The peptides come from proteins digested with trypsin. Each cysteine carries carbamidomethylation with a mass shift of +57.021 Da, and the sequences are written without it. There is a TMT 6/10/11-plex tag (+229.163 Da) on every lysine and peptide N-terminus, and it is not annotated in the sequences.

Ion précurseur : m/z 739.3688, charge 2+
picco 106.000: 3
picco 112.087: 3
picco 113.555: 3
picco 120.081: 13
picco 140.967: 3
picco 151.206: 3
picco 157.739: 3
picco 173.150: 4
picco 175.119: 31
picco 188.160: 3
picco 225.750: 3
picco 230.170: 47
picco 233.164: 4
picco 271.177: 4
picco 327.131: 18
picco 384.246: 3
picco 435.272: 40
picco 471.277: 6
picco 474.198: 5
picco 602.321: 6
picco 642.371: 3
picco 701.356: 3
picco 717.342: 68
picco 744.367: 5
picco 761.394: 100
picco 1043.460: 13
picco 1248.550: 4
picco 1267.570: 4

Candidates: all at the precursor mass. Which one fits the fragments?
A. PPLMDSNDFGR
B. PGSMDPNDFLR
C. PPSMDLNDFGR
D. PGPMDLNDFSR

B
The b and y ion matches total 1 for A, 8 for B, 1 for C and 2 for D.

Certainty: secure, 99%
Explained peaks: 112.09 immonium R-NH3; 120.08 immonium F; 175.12 y1; 230.17 intact tag; 271.18 y2-NH3; 327.13 int(DPN); 384.25 b2; 435.27 y3; 471.28 b3; 474.20 int(PNDF); 602.32 b4; 717.34 b5; 744.37 y6-NH3; 761.39 y6; 1043.46 b8